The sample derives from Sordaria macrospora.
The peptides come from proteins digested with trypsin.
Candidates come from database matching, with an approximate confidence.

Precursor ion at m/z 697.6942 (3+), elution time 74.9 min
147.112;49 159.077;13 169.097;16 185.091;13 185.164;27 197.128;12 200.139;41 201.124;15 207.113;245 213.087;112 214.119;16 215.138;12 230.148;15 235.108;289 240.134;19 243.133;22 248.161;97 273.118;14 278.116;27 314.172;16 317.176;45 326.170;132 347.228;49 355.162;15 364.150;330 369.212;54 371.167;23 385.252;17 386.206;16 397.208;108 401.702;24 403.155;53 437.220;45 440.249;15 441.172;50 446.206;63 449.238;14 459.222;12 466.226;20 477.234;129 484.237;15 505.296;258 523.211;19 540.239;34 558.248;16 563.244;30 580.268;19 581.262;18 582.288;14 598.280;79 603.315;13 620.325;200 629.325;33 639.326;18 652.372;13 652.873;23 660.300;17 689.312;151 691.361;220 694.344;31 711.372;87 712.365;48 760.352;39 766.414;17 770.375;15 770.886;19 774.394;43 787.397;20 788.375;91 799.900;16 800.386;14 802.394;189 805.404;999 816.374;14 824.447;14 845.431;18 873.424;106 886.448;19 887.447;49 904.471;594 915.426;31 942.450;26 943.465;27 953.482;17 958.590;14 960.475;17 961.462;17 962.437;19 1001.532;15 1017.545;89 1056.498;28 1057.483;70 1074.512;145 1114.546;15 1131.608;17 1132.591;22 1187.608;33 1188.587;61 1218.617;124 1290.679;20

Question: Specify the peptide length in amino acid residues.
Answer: A total of 20 residues.

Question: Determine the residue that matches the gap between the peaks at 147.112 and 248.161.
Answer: Peak-to-peak difference 101.049; matches threonine (T), residue mass 101.048.

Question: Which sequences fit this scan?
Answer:
* YAELPDLASNLVNADGTVTK (secure)

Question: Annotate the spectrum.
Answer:
- y1, 147.112
- internal-AS, 159.077
- internal-PD-CO, 185.091
- internal-TV, 201.124
- a2, 207.113
- internal-PD, 213.087
- internal-VN, 214.119
- internal-EL-CO, 215.138
- y2-H2O, 230.148
- b2, 235.108
- internal-EL, 243.133
- y2, 248.161
- internal-ASN, 273.118
- internal-AEL, 314.172
- internal-LPD, 326.170
- y3, 347.228
- b3, 364.150
- internal-LASN, 386.206
- internal-PDLA, 397.208
- a4, 449.238
- b4-H2O, 459.222
- b4, 477.234
- internal-PDLAS, 484.237
- y5, 505.296
- internal-PDLASN, 598.280
- y6, 620.325
- b6, 689.312
- y7, 691.361
- y8-H2O, 787.397
- y8-NH3, 788.375
- b7, 802.394
- y8, 805.404
- b8, 873.424
- y9-NH3, 887.447
- y9, 904.471
- b9-H2O, 942.450
- b9, 960.475
- y10, 1017.545
- b10-H2O, 1056.498
- b10-NH3, 1057.483
- b10, 1074.512
- y11, 1131.608
- b11, 1187.608
- y12, 1218.617

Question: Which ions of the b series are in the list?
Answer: b2, b3, b4, b6, b7, b8, b9, b10 and b11.

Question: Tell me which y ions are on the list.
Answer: y1, y2, y3, y5, y6, y7, y8, y9, y10, y11 and y12.

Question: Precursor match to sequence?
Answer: Theoretical m/z 697.6917; mass error +3.6 ppm.

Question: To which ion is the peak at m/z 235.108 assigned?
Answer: At m/z 235.108 the ion is b2, which denotes the first 2 residues (YA), charge 1+.